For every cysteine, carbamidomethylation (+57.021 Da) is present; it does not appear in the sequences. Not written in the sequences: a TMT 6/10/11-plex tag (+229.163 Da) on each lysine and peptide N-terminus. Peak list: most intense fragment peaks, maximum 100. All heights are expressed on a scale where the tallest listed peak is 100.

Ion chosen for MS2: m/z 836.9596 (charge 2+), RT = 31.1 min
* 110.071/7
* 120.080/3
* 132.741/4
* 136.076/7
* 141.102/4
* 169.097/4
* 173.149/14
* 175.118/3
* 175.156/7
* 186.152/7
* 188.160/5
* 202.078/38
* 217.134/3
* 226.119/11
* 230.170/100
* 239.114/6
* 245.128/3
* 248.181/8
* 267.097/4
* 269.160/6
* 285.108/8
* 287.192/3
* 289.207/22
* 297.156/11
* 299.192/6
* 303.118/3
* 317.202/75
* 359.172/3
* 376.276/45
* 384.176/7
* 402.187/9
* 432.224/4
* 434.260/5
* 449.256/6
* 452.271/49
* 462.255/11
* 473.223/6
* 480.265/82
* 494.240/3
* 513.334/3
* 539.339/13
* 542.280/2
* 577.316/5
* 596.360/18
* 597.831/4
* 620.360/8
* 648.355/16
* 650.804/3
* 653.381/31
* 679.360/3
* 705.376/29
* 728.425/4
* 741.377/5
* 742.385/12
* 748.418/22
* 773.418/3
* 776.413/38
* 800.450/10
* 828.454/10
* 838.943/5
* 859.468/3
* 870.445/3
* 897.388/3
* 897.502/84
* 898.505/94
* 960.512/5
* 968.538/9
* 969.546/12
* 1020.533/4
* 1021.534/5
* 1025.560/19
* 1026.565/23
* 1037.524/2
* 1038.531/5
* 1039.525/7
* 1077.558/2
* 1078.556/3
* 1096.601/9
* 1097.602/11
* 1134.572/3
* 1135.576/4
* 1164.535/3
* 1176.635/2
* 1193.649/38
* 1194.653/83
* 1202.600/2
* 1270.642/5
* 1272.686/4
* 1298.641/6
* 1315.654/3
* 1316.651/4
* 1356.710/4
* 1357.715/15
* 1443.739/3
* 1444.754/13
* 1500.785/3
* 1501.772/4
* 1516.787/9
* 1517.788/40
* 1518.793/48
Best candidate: SYPAGAPFGGYK (99%)
Intensity explained: 65%
Backbone bonds with an ion: 11 of 11
Measured neutral mass: 1671.905 Da
Stretches of unproven order: none
Peak labels:
- F immonium, 120.080
- Y immonium, 136.076
- int PA-CO, 141.102
- int PA, 169.097
- int PF-CO, 217.134
- int PAG, 226.119
- cleaved tag, 230.170
- int PF, 245.128
- a1, 289.207
- int PAGA, 297.156
- b1, 317.202
- int PFGG, 359.172
- y1, 376.276
- y6^2, 449.256
- a2, 452.271
- b2-H2O, 462.255
- b2, 480.265
- y2, 539.339
- b3, 577.316
- y3, 596.360
- a4, 620.360
- b4, 648.355
- y4, 653.381
- b5, 705.376
- a6, 748.418
- b6, 776.413
- y5, 800.450
- y6, 897.502
- y6 13C, 898.505
- y7, 968.538
- b8, 1020.533
- y8, 1025.560
- y8 13C, 1026.565
- b9, 1077.558
- b9 13C, 1078.556
- y9, 1096.601
- y9 13C, 1097.602
- b10, 1134.572
- b10 13C, 1135.576
- y10, 1193.649
- y11, 1356.710

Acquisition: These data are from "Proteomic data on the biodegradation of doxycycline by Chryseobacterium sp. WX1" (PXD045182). Sample source (organism): Chryseobacterium sp. P567. Conditions of this sample: strain: WX1; material: cells; time: 24 h; medium: doxycycline degradation medium. The protease used was trypsin. MS2 spectra: HCD, acquired on Orbitrap Exploris 480.